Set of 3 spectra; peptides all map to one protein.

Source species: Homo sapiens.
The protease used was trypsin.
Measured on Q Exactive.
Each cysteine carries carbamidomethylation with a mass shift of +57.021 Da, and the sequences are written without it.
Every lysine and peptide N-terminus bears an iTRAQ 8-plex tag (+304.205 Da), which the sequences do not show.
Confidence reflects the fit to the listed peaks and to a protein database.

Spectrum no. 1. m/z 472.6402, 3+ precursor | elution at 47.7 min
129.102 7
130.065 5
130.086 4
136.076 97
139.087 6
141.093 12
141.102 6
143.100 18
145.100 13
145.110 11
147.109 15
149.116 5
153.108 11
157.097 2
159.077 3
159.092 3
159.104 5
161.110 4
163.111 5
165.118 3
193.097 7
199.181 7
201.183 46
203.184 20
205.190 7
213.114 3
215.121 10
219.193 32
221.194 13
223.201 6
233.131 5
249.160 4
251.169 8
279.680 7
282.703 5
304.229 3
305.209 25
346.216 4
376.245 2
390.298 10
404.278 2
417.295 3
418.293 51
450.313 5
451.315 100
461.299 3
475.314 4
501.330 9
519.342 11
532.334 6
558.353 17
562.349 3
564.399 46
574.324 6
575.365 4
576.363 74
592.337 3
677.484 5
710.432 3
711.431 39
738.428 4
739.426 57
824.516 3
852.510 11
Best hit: ITGYIIK
Confidence: 0.95
Peaks accounted for:
129.102 7 n/a
130.065 5 n/a
130.086 4 n/a
136.076 97 Imm-Y
139.087 6 n/a
141.093 12 n/a
141.102 6 n/a
143.100 18 n/a
145.100 13 n/a
145.110 11 n/a
147.109 15 n/a
149.116 5 n/a
153.108 11 n/a
157.097 2 n/a
159.077 3 int TG
159.092 3 n/a
159.104 5 n/a
161.110 4 n/a
163.111 5 n/a
165.118 3 n/a
193.097 7 n/a
199.181 7 n/a
201.183 46 n/a
203.184 20 n/a
205.190 7 n/a
213.114 3 n/a
215.121 10 n/a
219.193 32 n/a
221.194 13 n/a
223.201 6 n/a
233.131 5 n/a
249.160 4 n/a
251.169 8 n/a
279.680 7 n/a
282.703 5 y2++
304.229 3 n/a
305.209 25 tag ion
346.216 4 n/a
376.245 2 n/a
390.298 10 a1
404.278 2 n/a
417.295 3 n/a
418.293 51 b1
450.313 5 n/a
451.315 100 y1
461.299 3 n/a
475.314 4 n/a
501.330 9 b2-H2O
519.342 11 b2
532.334 6 n/a
558.353 17 b3-H2O
562.349 3 n/a
564.399 46 y2
574.324 6 n/a
575.365 4 n/a
576.363 74 b3
592.337 3 n/a
677.484 5 y3
710.432 3 n/a
711.431 39 a4
738.428 4 n/a
739.426 57 b4
824.516 3 a5
852.510 11 b5

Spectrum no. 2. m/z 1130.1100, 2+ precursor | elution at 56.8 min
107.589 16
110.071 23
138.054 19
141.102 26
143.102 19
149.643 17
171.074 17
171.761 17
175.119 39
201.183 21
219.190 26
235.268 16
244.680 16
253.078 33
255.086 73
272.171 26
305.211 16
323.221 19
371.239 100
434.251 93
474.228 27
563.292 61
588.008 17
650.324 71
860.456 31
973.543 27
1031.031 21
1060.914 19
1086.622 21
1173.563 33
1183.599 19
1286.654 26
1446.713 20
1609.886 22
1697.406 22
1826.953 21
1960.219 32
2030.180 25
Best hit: EESPLLIGQQSTVSDVPR
Confidence: 0.99
Peaks accounted for:
107.589 16 n/a
110.071 23 n/a
138.054 19 n/a
141.102 26 n/a
143.102 19 n/a
149.643 17 n/a
171.074 17 n/a
171.761 17 n/a
175.119 39 y1
201.183 21 n/a
219.190 26 n/a
235.268 16 n/a
244.680 16 n/a
253.078 33 n/a
255.086 73 n/a
272.171 26 y2
305.211 16 tag ion
323.221 19 n/a
371.239 100 y3
434.251 93 b1
474.228 27 n/a
563.292 61 b2
588.008 17 n/a
650.324 71 b3
860.456 31 b5
973.543 27 b6
1031.031 21 n/a
1060.914 19 n/a
1086.622 21 b7
1173.563 33 y11
1183.599 19 n/a
1286.654 26 y12
1446.713 20 n/a
1609.886 22 y15
1697.406 22 n/a
1826.953 21 n/a
1960.219 32 n/a
2030.180 25 n/a

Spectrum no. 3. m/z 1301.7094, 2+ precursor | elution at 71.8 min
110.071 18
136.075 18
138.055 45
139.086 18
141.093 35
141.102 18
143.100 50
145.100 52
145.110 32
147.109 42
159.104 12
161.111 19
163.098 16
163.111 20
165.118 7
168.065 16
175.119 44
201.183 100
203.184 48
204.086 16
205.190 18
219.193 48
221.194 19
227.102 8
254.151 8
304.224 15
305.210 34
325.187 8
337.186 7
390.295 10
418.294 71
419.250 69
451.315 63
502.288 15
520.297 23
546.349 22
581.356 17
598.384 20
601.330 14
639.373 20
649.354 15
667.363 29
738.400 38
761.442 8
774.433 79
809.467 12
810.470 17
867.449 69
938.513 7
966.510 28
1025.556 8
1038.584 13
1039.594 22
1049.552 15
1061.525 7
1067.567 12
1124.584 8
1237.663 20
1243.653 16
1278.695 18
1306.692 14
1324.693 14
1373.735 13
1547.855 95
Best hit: NTFAEVTGLSPGVTYYFK
Confidence: 0.99
Peaks accounted for:
110.071 18 n/a
136.075 18 Imm-Y
138.055 45 n/a
139.086 18 n/a
141.093 35 n/a
141.102 18 n/a
143.100 50 n/a
145.100 52 n/a
145.110 32 n/a
147.109 42 n/a
159.104 12 n/a
161.111 19 n/a
163.098 16 n/a
163.111 20 n/a
165.118 7 n/a
168.065 16 n/a
175.119 44 n/a
201.183 100 n/a
203.184 48 n/a
204.086 16 n/a
205.190 18 n/a
219.193 48 n/a
221.194 19 n/a
227.102 8 n/a
254.151 8 n/a
304.224 15 n/a
305.210 34 tag ion
325.187 8 n/a
337.186 7 n/a
390.295 10 n/a
418.294 71 n/a
419.250 69 b1
451.315 63 y1
502.288 15 b2-H2O
520.297 23 b2
546.349 22 n/a
581.356 17 y2-NH3
598.384 20 y2
601.330 14 n/a
639.373 20 a3
649.354 15 b3-H2O
667.363 29 b3
738.400 38 b4
761.442 8 y3
774.433 79 n/a
809.467 12 n/a
810.470 17 n/a
867.449 69 b5
938.513 7 a6
966.510 28 b6
1025.556 8 y5
1038.584 13 n/a
1039.594 22 n/a
1049.552 15 b7-H2O
1061.525 7 n/a
1067.567 12 b7
1124.584 8 b8
1237.663 20 b9
1243.653 16 n/a
1278.695 18 y8
1306.692 14 b10-H2O
1324.693 14 b10
1373.735 13 n/a
1547.855 95 n/a

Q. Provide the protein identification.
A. Fibronectin (FN1, P02751).